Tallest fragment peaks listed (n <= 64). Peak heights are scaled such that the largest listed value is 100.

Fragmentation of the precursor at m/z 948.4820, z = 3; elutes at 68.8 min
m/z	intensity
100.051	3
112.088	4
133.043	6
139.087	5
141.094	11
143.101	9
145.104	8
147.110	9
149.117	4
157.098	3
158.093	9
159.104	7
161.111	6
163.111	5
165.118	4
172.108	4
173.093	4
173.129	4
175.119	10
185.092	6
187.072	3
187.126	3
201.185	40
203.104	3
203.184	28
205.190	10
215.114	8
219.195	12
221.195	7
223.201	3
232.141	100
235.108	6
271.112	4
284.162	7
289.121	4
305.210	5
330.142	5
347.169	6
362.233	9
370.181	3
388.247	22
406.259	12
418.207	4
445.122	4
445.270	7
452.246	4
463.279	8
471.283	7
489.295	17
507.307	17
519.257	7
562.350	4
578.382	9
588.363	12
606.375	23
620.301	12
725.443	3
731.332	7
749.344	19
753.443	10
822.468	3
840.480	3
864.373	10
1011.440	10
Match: [iTRAQ8plex]-TTVFSC[Carbamidomethyl]TLGEK[iTRAQ8plex]FDETTADGR - almost certain
Elemental formula: C108[13C]14H195N31[15N]2O42S; Calculated monoisotopic mass: 2842.4268 Da; Error: -0.9 ppm; Bond coverage: 14 of 19; Observed mass: 2842.424 Da; Stretches of unproven order: C6-K11
Explained peaks:
175.119 → y1
232.141 → y2
347.169 → y3
418.207 → y4
519.257 → y5
620.301 → y6
749.344 → y7
864.373 → y8
1011.440 → y9
406.259 → b1
507.307 → b2
606.375 → b3
753.443 → b4
840.480 → b5
158.093 → y1-NH3
215.114 → y2-NH3
330.142 → y3-NH3
731.332 → y7-H2O
489.295 → b2-H2O
588.363 → b3-H2O
822.468 → b5-H2O
578.382 → a3
725.443 → a4
173.093 → int TA
185.092 → int TT-H2O
187.072 → int GE
203.104 → int TT
235.108 → int FS
562.350 → int EK[iTRAQ8plex]
112.088 → immonium R-NH3
133.043 → immonium C(cam)
305.210 → tag ion

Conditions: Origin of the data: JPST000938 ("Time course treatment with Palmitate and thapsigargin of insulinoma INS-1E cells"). The sample was prepared from Rattus rattus. Experimental condition: material: INS-1E insulinoma cells; strain: INS-1E. The peptides come from proteins digested with trypsin. The peptide ions were fragmented by HCD; the mass spectrometer was LTQ Orbitrap Velos.